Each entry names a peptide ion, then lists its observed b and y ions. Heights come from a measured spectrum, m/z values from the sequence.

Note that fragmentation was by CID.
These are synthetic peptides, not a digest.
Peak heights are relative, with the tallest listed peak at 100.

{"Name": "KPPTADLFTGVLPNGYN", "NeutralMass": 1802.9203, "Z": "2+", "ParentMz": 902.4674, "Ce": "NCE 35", "mz": [296.124, 564.241, 610.320, 677.325, 723.404, 726.398, 754.909, 776.394, 833.415, 836.441, 870.472, 934.463, 971.520, 1028.541, 1081.531, 1127.609, 1194.615, 1240.694, 1451.789, 1508.811], "i": [1, 63, 2, 45, 4, 2, 5, 3, 5, 17, 14, 6, 7, 2, 4, 52, 2, 100, 10, 1], "ion": ["y2", "y5", "b6", "y6", "b7", "b14 2+", "b15 2+", "y7", "y8", "b16 2+", "b8", "y9", "b9", "b10", "y10", "b11", "y11", "b12", "b14", "b15"]}

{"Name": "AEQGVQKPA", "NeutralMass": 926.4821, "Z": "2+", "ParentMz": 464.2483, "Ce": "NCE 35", "mz": [187.108, 201.087, 271.668, 315.203, 329.146, 364.208, 371.198, 386.167, 419.725, 428.730, 443.261, 485.235, 542.330, 599.351, 613.294, 727.410, 741.389, 856.452], "i": [89, 18, 3, 61, 24, 63, 7, 87, 47, 21, 53, 33, 16, 36, 49, 28, 100, 1], "ion": ["y2", "b2", "y5 2+", "y3", "b3", "y7 2+", "b7 2+", "b4", "b8 2+", "y8 2+", "y4", "b5", "y5", "y6", "b6", "y7", "b7", "y8"]}

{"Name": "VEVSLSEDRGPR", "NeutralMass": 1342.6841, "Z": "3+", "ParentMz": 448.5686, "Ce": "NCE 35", "mz": [229.118, 300.664, 328.187, 365.186, 408.702, 465.244, 485.294, 508.760, 528.303, 558.294, 615.335, 622.815], "i": [24, 1, 3, 2, 8, 3, 1, 33, 1, 100, 1, 22], "ion": ["b2", "y5 2+", "b3", "y6 2+", "y7 2+", "y8 2+", "y4", "y9 2+", "b5", "y10 2+", "b6", "y11 2+"]}

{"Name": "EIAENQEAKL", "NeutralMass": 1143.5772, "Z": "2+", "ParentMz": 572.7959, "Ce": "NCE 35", "mz": [243.134, 260.197, 294.671, 314.171, 331.234, 416.214, 443.214, 451.733, 460.277, 507.249, 508.275, 557.257, 588.335, 685.315, 702.378, 814.358, 831.421, 885.395, 902.458, 1013.490], "i": [22, 65, 4, 9, 35, 13, 39, 100, 35, 43, 30, 9, 17, 13, 91, 13, 35, 48, 78, 4], "ion": ["b2", "y2", "y5 2+", "b3", "y3", "y7 2+", "b4", "y8 2+", "y4", "b9 2+", "y9 2+", "b5", "y5", "b6", "y6", "b7", "y7", "b8", "y8", "b9"]}